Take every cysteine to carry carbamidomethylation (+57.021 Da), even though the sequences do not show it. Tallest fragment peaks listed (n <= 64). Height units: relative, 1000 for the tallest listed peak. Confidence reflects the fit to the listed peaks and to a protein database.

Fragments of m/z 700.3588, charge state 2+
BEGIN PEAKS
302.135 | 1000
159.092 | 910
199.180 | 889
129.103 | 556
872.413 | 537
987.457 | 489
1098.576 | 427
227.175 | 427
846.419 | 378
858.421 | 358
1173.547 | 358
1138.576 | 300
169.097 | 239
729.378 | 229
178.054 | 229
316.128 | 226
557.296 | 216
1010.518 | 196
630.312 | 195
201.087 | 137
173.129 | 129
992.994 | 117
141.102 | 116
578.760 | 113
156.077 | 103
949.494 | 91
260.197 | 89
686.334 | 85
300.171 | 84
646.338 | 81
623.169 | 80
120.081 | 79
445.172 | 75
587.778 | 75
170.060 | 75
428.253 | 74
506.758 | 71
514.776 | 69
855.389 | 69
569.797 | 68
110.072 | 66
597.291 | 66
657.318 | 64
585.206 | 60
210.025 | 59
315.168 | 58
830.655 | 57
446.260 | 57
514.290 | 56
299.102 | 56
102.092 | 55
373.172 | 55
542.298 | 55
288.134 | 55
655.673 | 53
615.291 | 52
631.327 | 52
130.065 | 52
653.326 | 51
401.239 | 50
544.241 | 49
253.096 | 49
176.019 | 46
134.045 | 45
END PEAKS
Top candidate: ILWEEVKEAPAD 99%
Modifications: none | Elemental formula: C64H98N14O21 | Monoisotopic mass: 1398.7031 Da | Error: -0.0 ppm | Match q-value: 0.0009 | Source protein: Appetite-regulating hormone (Ghrl, Q9EQX0) | Position in protein: 105-116 | Organism: Mus musculus | Precursor neutral mass: 1398.703 Da | Residues whose order the peaks leave open: K7-E8, P10-A11
Fragment annotation: 302.135 is y3+, 159.092 is immonium W, 199.180 is a2+, 987.457 is y9+, 1098.576 is b9+, 227.175 is b2+, 858.421 is y8+, 1173.547 is y10+, 169.097 is internal AP, 729.378 is y7+, 316.128 is internal WE, 1010.518 is b8-NH3+, 630.312 is y6+, 201.087 is internal EA, 141.102 is internal AP-CO, 578.760 is y10-NH3++, 300.171 is internal LW, 445.172 is internal WEE, 428.253 is internal VKEA, 373.172 is y4+, 542.298 is b4+, 288.134 is internal WE-CO, 653.326 is b5-H2O+, 544.241 is internal WEEV, 134.045 is y1+

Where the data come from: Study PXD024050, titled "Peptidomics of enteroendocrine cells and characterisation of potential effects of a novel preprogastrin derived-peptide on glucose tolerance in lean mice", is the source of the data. Material from Mus musculus was analysed. The peptides went into the measurement without being digested by a protease. The experiment used Q Exactive as its mass spectrometer.